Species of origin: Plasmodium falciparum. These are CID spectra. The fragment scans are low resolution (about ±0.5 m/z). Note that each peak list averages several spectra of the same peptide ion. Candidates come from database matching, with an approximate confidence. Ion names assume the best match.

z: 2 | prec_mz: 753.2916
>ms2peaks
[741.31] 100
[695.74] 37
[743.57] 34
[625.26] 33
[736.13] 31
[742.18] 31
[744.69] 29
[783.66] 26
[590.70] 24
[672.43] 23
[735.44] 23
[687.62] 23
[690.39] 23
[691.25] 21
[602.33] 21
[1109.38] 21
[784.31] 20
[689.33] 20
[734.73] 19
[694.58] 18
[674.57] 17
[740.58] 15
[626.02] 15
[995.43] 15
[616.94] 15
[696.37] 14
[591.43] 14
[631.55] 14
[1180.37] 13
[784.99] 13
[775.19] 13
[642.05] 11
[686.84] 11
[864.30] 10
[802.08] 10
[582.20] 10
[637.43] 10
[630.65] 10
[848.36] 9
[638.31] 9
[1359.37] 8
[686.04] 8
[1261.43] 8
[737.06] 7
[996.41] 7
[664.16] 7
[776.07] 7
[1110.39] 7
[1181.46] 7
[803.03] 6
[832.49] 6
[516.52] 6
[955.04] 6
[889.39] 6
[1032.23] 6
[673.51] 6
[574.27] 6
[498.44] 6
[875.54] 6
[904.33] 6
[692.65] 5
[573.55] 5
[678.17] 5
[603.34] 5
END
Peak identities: 602.33 y5, 864.30 y7 +M[+15.9949]D, 995.43 y8 +M, 498.44 y8(2+), 1109.38 y9 +N, 1180.37 y10 +A, 590.70 y10(2+), 642.05 b6, 904.33 b8 +M[+15.9949]D, 1359.37 b12, 1261.43 b12-H3PO4, 625.26 b6-NH3 or y11-H2O(2+), 603.34 y5 isotope, 996.41 y8 isotope, 1110.39 y9 isotope, 1181.46 y10 isotope
Likeliest peptide: S[+79.9663]ASANMM[+15.9949]DNQNVK 50%; alternatively SAS[+79.9663]ANMM[+15.9949]DNQNVK 35%; alternatively SAS[+79.9663]ANM[+15.9949]MDNQNVK 15%